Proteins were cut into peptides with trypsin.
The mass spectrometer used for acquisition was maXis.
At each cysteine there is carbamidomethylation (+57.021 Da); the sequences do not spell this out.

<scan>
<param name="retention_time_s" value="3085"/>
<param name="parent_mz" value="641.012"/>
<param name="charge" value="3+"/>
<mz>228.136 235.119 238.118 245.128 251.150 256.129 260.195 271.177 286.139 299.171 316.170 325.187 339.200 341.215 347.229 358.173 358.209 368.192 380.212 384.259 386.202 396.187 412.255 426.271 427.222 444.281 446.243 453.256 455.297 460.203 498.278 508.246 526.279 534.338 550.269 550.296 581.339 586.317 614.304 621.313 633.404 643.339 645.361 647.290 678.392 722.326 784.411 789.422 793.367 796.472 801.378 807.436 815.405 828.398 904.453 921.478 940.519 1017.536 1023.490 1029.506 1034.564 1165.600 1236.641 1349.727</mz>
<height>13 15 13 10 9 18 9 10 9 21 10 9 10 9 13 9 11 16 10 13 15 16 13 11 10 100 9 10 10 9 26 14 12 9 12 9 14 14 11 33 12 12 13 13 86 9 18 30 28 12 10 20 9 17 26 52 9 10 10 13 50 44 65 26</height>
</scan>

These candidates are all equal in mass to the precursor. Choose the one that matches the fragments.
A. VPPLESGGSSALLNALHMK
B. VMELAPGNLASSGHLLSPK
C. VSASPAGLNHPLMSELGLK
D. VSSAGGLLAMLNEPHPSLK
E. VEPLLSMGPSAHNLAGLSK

Option D, VSSAGGLLAMLNEPHPSLK. Matched b and y fragment ions: 0 for A, 1 for B, 1 for C, 11 for D and 1 for E.

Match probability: 99%
Interpreted peaks: 260.195: y2; 347.229: y3; 444.281: y4; 581.339: y5; 678.392: y6; 807.436: y7; 921.478: y8; 1034.564: y9; 1165.600: y10; 1236.641: y11; 1349.727: y12; 426.271: y4-H2O; 789.422: y7-H2O; 904.453: y8-NH3; 1017.536: y9-NH3; 256.129: b3-H2O; 228.136: int. LN; 235.119: int. PH; 299.171: int. AGGL; 316.170: int. LAM